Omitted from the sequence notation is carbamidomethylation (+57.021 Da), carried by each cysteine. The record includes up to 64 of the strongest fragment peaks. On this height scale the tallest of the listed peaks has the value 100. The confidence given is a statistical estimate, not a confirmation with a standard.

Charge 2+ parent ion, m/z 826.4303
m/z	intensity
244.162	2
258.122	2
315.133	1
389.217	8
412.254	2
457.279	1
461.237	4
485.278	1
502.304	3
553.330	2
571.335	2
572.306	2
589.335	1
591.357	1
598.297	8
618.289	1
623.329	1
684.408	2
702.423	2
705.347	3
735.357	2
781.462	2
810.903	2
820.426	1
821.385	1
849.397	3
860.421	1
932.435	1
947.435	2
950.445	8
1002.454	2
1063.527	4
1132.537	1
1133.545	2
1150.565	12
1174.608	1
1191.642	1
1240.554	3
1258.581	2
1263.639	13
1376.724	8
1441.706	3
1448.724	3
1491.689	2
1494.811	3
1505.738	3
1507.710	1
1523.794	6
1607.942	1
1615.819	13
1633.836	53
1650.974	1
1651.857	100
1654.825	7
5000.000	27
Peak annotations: 461.237 y5, 598.297 y6 +H, 735.357 y7 +H, 849.397 y8 +N, 950.445 y9 +T, 1063.527 y10 +L, 1150.565 y11 +S, 1263.639 y12 +I, 1376.724 y13 +L, 1523.794 y14 +F, 389.217 b3 +QFL, 502.304 b4 +I, 589.335 b5 +S, 702.423 b6 +L, 1191.642 b10, 1448.724 b13 +GAE, 1505.738 b14 +G, 932.435 y9-H2O, 1132.537 y11-H2O, 1133.545 y11-NH3, 623.329 y12-H2O^2, 258.122 b2-H2O, 485.278 b4-NH3, 572.306 b5-NH3, 684.408 b6-H2O, 1174.608 b10-NH3, 1651.857 parent
Candidates, best first:
#1 QFLISLTNHHGAEGK - uncertain, 50%
#2 QFLLSLTNHHGAEGK - uncertain, 50%
These differ only by I and L, which have the same mass.

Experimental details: The sample was prepared from Adineta vaga. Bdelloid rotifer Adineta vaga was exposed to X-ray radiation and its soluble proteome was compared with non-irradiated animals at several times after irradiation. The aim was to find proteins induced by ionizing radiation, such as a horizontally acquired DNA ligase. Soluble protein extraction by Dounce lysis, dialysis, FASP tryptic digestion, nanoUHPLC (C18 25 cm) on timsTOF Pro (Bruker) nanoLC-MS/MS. Sample details: material: whole animal soluble protein extract. The digesting enzyme was trypsin. The spectra were recorded on timsTOF Pro.